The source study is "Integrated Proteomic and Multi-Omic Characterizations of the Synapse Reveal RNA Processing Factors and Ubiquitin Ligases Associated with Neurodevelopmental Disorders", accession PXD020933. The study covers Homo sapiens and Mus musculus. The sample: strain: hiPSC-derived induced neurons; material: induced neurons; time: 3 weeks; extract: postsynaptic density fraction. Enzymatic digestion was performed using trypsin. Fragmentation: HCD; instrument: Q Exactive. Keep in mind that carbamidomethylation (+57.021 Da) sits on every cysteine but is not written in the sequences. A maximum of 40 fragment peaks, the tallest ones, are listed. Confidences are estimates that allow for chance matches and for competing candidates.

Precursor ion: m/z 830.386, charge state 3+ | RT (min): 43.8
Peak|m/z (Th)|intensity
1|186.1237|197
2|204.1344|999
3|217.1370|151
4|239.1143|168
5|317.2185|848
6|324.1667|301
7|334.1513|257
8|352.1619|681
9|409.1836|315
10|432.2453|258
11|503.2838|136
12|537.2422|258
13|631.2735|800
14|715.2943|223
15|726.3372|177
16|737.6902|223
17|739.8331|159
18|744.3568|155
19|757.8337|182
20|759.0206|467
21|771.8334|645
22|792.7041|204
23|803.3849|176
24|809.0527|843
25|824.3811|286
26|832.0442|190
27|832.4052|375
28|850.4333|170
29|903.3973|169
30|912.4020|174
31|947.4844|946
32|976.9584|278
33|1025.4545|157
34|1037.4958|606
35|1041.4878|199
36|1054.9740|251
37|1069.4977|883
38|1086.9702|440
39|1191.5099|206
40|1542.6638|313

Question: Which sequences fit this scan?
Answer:
  (+42.01)-ATHGQTCARPM(+15.99)CIPPSYADLGK (0.99)

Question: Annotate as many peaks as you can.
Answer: 186.1237 (y2-H2O), 204.1344 (y2), 239.1143 (int(TH)), 317.2185 (y3), 324.1667 (a3), 334.1513 (b3-H2O), 352.1619 (b3), 409.1836 (b4), 432.2453 (y4), 503.2838 (y5), 537.2422 (b5), 631.2735 (int(PPSYAD)), 715.2943 (b12(2+)), 759.0206 (y20(3+)), 771.8334 (b13(2+)), 792.7041 (y21(3+)), 809.0527 (precursor-CH4SO(3+)), 824.3811 (precursor-H2O(3+)), 850.4333 (y8), 903.3973 (b16-H2O(2+)), 912.4020 (b16(2+)), 947.4844 (y9), 976.9584 (y17(2+)), 1025.4545 (b9), 1037.4958 (y19-CH4SO(2+)), 1069.4977 (y19(2+)), 1086.9702 (b19(2+)), 1542.6638 (b13)